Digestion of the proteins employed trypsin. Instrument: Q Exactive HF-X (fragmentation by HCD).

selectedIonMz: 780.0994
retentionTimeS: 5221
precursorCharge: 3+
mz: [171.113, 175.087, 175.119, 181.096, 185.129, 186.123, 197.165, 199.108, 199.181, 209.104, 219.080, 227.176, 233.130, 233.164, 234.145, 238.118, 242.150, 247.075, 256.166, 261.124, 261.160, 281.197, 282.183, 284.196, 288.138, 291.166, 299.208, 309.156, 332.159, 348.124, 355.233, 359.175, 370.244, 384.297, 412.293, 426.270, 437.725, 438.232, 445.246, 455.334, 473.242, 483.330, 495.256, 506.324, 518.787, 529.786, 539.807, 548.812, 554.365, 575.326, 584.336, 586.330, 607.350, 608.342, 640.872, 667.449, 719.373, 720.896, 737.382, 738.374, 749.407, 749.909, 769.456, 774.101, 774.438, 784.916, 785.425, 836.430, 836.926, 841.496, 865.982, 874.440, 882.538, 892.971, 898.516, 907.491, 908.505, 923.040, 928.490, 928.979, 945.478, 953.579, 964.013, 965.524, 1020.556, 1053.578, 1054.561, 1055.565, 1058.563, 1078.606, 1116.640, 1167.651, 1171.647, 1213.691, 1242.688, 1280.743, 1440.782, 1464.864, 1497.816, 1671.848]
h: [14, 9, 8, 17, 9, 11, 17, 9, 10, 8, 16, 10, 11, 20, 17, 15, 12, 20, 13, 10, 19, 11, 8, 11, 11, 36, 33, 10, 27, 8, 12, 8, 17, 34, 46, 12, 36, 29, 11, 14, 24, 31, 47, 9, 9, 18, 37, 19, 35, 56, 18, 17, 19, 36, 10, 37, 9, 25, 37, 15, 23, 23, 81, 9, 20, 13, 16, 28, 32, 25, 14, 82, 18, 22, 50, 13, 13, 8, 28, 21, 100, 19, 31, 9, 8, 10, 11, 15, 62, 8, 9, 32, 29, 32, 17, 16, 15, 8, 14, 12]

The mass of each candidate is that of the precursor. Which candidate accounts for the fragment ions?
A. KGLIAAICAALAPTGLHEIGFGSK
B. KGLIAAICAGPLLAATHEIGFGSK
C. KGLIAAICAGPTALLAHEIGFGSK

The peptide is KGLIAAICAGPTALLAHEIGFGSK (C).

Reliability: near certain, 99%
Fragment annotation:
mz,ion
171.113,int(GL)
181.096,int(PT-18)
185.129,int(IA)
186.123,b2
199.108,int(PT)
199.181,int(LI-28)
209.104,int(AH)
227.176,int(LI)
233.164,b5-18^2
234.145,y2
256.166,int(IAA)
281.197,b3-18
282.183,b3-17
284.196,int(GLI)
288.138,int(AIC)
291.166,y3
299.208,b3
355.233,int(GLIA)
359.175,int(AAIC)
384.297,a4
412.293,b4
437.725,y8^2
438.232,y4
455.334,a5
473.242,y9^2
483.330,b5
495.256,y5
529.786,y10^2
539.807,b12-18^2
548.812,b12^2
554.365,b6
575.326,b13-18^2
584.336,b13^2
586.330,y11^2
608.342,y6
640.872,b14^2
667.449,b7
719.373,y7-18
720.896,y14^2
737.382,y7
749.407,y15^2
749.909,y15^2 13C
774.101,parent-18^3
774.438,parent-18^3 13C
784.916,y16^2
785.425,y16^2 13C
836.430,y17^2
836.926,y17^2 13C
841.496,b9
865.982,b18^2
874.440,y8
892.971,y18^2
898.516,b10
928.490,y19^2
945.478,y9
964.013,y20^2
1020.556,y21^2
1058.563,y10
1078.606,b12-18
1167.651,b13
1171.647,y11
1242.688,y12
1280.743,b14
1440.782,y14
1464.864,b16
1497.816,y15
1671.848,y17